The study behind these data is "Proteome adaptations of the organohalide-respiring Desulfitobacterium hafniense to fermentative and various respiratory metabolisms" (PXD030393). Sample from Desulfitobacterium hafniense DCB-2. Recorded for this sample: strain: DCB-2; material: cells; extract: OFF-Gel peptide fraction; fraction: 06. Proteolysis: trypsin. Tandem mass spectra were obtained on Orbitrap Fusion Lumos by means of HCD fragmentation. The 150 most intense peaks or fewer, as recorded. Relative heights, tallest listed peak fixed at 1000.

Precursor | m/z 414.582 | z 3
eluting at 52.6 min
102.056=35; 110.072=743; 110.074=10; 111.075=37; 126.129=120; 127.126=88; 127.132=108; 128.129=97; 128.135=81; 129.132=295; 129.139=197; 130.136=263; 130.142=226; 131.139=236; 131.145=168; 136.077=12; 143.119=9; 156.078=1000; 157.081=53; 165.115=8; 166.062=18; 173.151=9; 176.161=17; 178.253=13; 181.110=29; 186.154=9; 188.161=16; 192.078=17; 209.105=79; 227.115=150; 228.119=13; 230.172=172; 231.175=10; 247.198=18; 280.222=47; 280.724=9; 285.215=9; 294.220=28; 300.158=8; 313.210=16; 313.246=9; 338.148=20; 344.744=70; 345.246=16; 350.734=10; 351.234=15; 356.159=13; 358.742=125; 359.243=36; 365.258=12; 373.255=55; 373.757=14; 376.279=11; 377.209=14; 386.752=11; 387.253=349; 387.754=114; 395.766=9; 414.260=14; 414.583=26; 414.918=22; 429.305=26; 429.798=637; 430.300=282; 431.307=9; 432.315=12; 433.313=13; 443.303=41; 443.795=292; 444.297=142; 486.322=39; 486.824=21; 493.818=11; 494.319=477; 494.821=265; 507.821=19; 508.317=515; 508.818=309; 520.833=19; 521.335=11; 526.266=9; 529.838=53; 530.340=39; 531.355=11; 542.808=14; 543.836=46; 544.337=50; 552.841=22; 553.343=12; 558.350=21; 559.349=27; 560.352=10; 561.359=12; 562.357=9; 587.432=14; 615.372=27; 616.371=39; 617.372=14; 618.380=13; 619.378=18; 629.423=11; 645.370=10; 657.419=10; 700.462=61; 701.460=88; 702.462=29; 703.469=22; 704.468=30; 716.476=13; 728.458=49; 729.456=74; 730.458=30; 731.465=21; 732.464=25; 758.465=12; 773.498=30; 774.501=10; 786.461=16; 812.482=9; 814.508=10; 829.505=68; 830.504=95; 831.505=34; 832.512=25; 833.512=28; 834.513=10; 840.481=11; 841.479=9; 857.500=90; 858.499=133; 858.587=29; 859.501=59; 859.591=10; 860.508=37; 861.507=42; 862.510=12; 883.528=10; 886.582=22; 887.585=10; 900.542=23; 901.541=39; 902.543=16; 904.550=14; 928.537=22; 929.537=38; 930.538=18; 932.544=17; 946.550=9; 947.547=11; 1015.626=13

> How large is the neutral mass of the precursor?
In daltons, 1240.724, from (m/z − 1.00728) × 3.

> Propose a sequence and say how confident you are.
(+229.16)-K(+229.16)EGLEAH
Probability: 0.98

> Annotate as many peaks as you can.
102.056 [Imm-E], 110.072 [Imm-H], 111.075 [Imm-H M+1], 126.129 [reporter], 127.126 [reporter], 127.132 [reporter], 128.129 [reporter], 128.135 [reporter], 129.132 [reporter], 129.139 [reporter], 130.136 [reporter], 130.142 [reporter], 131.139 [reporter], 131.145 [reporter], 156.078 [y1], 157.081 [y1 M+1], 209.105 [y2-H2O], 227.115 [y2], 228.119 [y2 M+1], 230.172 [whole tag], 231.175 [whole tag M+1], 294.220 [b1^2], 300.158 [internal-EGL], 338.148 [y3-H2O], 356.159 [y3], 358.742 [b2^2], 359.243 [b2^2 M+1], 387.253 [b3^2], 387.754 [b3^2 M+1], 414.583 [prec^3], 414.918 [prec^3 M+1], 443.795 [b4^2], 444.297 [b4^2 M+1], 508.317 [b5^2], 508.818 [b5^2 M+1], 526.266 [y5], 543.836 [b6^2], 544.337 [b6^2 M+1], 587.432 [b1], 716.476 [b2], 773.498 [b3], 774.501 [b3 M+1], 858.587 [a4], 859.591 [a4 M+1], 886.582 [b4], 887.585 [b4 M+1], 1015.626 [b5]

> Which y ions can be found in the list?
y1, y2, y3 and y5.

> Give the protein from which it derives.
Histidinol dehydrogenase (hisD, B8FP19), residues 410 to 416.